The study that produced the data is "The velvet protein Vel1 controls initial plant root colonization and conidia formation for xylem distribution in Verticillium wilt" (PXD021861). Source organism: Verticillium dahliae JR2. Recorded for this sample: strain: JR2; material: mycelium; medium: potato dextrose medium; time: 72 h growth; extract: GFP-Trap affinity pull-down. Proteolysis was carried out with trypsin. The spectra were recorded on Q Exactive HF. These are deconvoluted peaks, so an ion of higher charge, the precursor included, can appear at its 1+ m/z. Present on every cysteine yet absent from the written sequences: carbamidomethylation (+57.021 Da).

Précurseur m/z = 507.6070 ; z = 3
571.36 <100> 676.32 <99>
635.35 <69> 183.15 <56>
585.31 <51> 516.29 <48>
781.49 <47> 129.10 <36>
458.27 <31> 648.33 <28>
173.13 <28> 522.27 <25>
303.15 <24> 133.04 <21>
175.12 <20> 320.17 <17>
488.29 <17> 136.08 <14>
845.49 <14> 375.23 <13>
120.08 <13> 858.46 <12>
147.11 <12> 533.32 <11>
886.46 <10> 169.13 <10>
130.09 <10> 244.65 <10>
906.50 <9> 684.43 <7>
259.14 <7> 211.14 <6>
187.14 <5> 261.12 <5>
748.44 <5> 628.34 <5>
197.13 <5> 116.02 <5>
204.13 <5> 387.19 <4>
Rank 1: YRPVCPILM(+15.99)VTR (secure)
PTMs: oxidation on M9 | Monoisotopic mass: 1519.8003 Da | Intensity explained: 73% | Backbone bonds with an ion: 8 of 11 | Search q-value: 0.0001 | Organism: Verticillium dahliae | Precursor neutral mass: 1519.799 Da
Peak labels: {"571.36": "y5-CH4SO", "676.32": "b5", "635.35": "y5", "183.15": "internal-PI-CO", "516.29": "b4", "781.49": "y7-CH4SO", "458.27": "y4-CH4SO", "522.27": "y4", "303.15": "b2-NH3", "133.04": "immonium C(cam)", "175.12": "y1", "320.17": "b2", "136.08": "immonium Y", "845.49": "y7", "375.23": "y3", "858.46": "a7", "886.46": "b7", "169.13": "internal-PV-CO", "259.14": "y2-NH3", "211.14": "internal-PI", "261.12": "internal-LM(+15.99)", "748.44": "y6", "197.13": "internal-PV", "387.19": "b6++"}